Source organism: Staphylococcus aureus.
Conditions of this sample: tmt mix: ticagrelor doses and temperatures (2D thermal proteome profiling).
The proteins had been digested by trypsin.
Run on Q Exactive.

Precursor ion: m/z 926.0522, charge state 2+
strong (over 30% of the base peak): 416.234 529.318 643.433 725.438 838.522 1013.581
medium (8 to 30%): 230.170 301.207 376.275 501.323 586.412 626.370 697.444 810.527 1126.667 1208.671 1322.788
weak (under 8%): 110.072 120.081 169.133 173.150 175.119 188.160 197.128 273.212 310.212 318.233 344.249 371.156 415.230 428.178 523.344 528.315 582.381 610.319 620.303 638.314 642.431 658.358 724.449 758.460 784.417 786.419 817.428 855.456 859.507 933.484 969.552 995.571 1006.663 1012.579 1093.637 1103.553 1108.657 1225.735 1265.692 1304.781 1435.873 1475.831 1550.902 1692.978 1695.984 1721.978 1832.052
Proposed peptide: (+229.16)-ADLPVIPGTDGPIK(+229.16) - near certain, 99%
Modifications: a TMT 6/10/11-plex tag on the N-terminus and a TMT 6/10/11-plex tag on K14
Elemental formula: C79[13C]8H145N17[15N]2O24
Calculated mass: 1850.0919 Da
Mass error: -1.1 ppm
Protein: Pyruvate carboxylase (pycA, A0A0H3JRU9)
Position in protein: 129-142
Taxon: Staphylococcus aureus
Neutral mass: 1850.090 Da
Order not shown by the fragments: P7-G8, P12-I13
Marked peaks:
| m/z | ion |
|---|---|
| 169.13 | int(PV-CO) |
| 197.13 | int(PV) |
| 230.17 | tag ion |
| 273.21 | a(1) |
| 301.21 | b(1) |
| 310.21 | int(LPV) |
| 371.16 | int(PGTD) |
| 376.28 | y(1) |
| 416.23 | b(2) |
| 428.18 | int(PGTDG) |
| 501.32 | a(3) |
| 529.32 | b(3) |
| 586.41 | y(3) |
| 626.37 | b(4) |
| 643.43 | y(4) |
| 697.44 | a(5) |
| 725.44 | b(5) |
| 758.46 | y(5) |
| 810.53 | a(6) |
| 838.52 | b(6) |
| 859.51 | y(6) |
| 995.57 | y(8)-H2O |
| 1013.58 | y(8) |
| 1093.64 | b(9) |
| 1108.66 | y(9)-H2O |
| 1126.67 | y(9) |
| 1208.67 | b(10) |
| 1225.74 | y(10) |
| 1265.69 | b(11) |
| 1304.78 | y(11)-H2O |
| 1322.79 | y(11) |
| 1435.87 | y(12) |
| 1475.83 | b(13) |
| 1550.90 | y(13) |